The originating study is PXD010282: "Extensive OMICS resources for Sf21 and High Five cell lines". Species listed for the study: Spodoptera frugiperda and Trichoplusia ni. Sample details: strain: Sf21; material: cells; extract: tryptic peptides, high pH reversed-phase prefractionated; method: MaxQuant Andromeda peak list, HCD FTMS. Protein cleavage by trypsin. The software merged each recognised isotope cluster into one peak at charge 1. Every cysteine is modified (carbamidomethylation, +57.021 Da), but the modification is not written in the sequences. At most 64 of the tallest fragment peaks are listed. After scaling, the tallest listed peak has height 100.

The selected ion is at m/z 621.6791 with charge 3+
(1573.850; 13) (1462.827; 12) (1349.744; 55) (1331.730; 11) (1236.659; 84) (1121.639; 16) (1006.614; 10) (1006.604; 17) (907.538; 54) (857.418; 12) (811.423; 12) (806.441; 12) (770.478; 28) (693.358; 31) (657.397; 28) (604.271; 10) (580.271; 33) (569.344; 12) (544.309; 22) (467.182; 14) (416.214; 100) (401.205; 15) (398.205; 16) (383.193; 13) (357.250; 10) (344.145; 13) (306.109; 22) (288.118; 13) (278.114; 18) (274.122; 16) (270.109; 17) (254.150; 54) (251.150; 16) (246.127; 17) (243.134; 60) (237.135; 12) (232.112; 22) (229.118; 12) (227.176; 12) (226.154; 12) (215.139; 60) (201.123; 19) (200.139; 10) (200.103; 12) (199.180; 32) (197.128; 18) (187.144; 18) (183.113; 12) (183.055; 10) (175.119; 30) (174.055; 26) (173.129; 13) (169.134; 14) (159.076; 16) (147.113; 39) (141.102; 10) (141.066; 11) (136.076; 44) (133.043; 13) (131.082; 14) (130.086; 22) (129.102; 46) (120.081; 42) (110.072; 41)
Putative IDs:
1. GTIEIIN(deam)DVHILKPGDK, almost certain, 98%
Modified residues: deamidation on N7; Molecular formula: C83H139N21O27; Precursor mass error: +0.3 ppm; Share of listed intensity explained: 68%; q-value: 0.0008; Observed mass: 1862.015 Da; Order taken from the database: G1-T2, I3-E4, P14-D16
Peak identities: {"110.07": "imm(H)", "129.10": "y1-18", "130.09": "y1-17", "131.08": "a2", "141.07": "b2-18", "147.11": "y1", "159.08": "b2", "187.14": "int(TI-28)", "197.13": "int(TI-18)", "199.18": "int(II-28)", "201.12": "int(IN(deam)-28)", "215.14": "int(TI)", "226.15": "int(KP)", "227.18": "int(II)", "229.12": "int(IN(deam))", "237.14": "int(VH)", "243.13": "int(IE)", "251.15": "int(HI)", "254.15": "b3-18", "270.11": "int(PGD)", "344.15": "int(IN(deam)D)", "383.19": "b4-18", "398.21": "y4-18", "401.21": "b4", "416.21": "y4", "544.31": "y5", "657.40": "y6", "770.48": "y7", "857.42": "b8", "907.54": "y8", "1006.60": "y9", "1121.64": "y10", "1236.66": "y11", "1331.73": "y12-18", "1349.74": "y12", "1462.83": "y13", "1573.85": "y14-18"}